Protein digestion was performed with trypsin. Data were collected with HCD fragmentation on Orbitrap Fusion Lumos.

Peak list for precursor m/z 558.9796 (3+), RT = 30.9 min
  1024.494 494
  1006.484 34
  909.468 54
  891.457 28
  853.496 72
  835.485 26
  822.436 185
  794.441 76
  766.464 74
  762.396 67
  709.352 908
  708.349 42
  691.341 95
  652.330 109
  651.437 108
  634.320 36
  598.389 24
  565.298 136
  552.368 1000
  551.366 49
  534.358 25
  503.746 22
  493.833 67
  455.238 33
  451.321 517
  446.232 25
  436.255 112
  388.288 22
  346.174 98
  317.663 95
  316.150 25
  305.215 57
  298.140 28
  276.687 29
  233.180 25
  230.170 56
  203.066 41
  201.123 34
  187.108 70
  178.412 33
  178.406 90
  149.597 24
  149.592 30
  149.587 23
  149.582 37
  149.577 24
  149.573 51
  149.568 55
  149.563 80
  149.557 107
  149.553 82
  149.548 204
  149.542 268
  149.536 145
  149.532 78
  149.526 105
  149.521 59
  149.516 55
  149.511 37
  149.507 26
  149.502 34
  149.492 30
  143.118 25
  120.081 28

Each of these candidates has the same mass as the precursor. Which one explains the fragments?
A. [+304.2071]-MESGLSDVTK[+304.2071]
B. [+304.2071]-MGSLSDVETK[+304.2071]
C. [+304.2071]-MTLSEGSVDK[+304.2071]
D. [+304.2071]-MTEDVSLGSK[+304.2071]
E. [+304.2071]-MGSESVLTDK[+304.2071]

[+304.2071]-MESGLSDVTK[+304.2071], listed as A.

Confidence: 99%
Ion assignments: int LS = 201.123 | int SD = 203.066 | y2++ = 276.687 | int LSD-H2O = 298.140 | whole tag = 305.215 | int LSD = 316.150 | b1+ = 436.255 | y1+ = 451.321 | y2-H2O+ = 534.358 | y2+ = 552.368 | b2+ = 565.298 | b3-H2O+ = 634.320 | y3+ = 651.437 | b3+ = 652.330 | b4-H2O+ = 691.341 | b4+ = 709.352 | y4+ = 766.464 | a5+ = 794.441 | b5+ = 822.436 | y5-H2O+ = 835.485 | y5+ = 853.496 | b6-H2O+ = 891.457 | b6+ = 909.468 | b7-H2O+ = 1006.484 | b7+ = 1024.494